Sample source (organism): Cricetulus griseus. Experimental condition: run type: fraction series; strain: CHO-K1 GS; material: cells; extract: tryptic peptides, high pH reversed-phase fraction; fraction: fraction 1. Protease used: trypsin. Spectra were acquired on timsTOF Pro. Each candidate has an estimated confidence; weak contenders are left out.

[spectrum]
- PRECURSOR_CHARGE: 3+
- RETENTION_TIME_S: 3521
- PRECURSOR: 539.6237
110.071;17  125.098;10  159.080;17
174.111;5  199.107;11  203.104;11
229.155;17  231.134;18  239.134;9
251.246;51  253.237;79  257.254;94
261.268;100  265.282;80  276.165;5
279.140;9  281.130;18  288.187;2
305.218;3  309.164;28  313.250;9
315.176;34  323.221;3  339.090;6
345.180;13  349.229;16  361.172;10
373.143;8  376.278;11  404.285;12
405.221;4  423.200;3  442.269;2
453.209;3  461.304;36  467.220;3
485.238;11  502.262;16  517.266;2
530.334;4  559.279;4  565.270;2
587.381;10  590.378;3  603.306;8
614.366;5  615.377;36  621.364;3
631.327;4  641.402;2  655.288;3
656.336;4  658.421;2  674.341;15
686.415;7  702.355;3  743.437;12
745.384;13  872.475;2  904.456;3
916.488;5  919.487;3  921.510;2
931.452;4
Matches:
  (tmtpro)-VGPGAGEAATPETR [99%]
PTMs: a TMTpro tag on the N-terminus | Monoisotopic mass: 1615.8490 Da | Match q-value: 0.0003 | Measured neutral mass: 1615.849 Da
Matched peaks: 276.165 is y2, 404.285 is b1, 461.304 is b2, 485.238 is y4-NH3, 502.262 is y4, 587.381 is a4, 603.306 is y5, 615.377 is b4, 656.336 is y6-H2O, 658.421 is a5, 674.341 is y6, 686.415 is b5, 743.437 is b6, 745.384 is y7, 872.475 is b7, 931.452 is y9